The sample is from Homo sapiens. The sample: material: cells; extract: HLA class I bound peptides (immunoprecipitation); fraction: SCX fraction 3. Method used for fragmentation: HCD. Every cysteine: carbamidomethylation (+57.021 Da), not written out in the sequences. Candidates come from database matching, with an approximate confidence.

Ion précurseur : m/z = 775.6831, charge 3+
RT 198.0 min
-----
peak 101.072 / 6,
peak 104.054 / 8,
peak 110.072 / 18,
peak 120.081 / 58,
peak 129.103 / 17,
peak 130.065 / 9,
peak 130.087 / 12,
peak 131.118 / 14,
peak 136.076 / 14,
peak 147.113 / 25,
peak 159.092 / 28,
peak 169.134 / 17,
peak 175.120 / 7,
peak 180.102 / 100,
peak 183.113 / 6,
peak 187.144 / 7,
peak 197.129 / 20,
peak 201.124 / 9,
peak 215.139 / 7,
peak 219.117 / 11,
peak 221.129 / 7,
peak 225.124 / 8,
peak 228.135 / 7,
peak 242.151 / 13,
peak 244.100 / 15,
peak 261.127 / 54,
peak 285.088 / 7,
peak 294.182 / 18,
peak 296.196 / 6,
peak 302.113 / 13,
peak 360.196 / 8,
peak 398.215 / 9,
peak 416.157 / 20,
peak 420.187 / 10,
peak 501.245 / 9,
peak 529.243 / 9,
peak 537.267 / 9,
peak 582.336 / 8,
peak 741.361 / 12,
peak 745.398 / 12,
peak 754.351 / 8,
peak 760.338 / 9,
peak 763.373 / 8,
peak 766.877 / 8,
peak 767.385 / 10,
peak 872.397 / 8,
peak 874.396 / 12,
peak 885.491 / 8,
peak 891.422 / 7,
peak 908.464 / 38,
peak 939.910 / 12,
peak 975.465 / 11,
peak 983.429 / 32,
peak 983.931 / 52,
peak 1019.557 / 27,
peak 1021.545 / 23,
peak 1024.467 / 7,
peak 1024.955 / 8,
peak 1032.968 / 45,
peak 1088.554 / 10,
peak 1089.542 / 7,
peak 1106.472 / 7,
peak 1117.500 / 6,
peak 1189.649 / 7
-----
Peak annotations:
- y(1) +K, 147.113
- y(2) +F, 294.182
- y(4) +NE, 537.267
- y(6) +GF, 741.361
- y(7) +M, 872.397
- y(10) +SGT, 1117.500
- y(13) 2+ +RDM, 760.338
- y(15) 2+ +LD, 874.396
- y(16) 2+ +M, 939.910
- y(17) 2+ +S, 983.429
- y(18) 2+ +V, 1032.968
- y(19) 2+ +M[+15.9949], 1106.472
- b(2) +LM[+15.9949], 261.127
- b(3) +V, 360.196
- y(1)-H2O, 129.103
- y(1)-NH3, 130.087
- b(2)-CH4SO, 197.129
- b(3)-CH4SO, 296.196
- parent-CH4SO 3+, 754.351
- imm M, 104.054
- imm F, 120.081
- y(17) 2+ iso1, 983.931
Peptide candidates:
1. LM[+15.9949]VSMLDRDMSGTMGFNEFK [firm, 99%]
Elemental formula: C98H157N25O32S4; Error: -1.5 ppm; Backbone bonds with an ion: 12 of 19; Order not shown by the fragments: L6-D7, R8-M10, S11-T13, G15-F16, N17-E18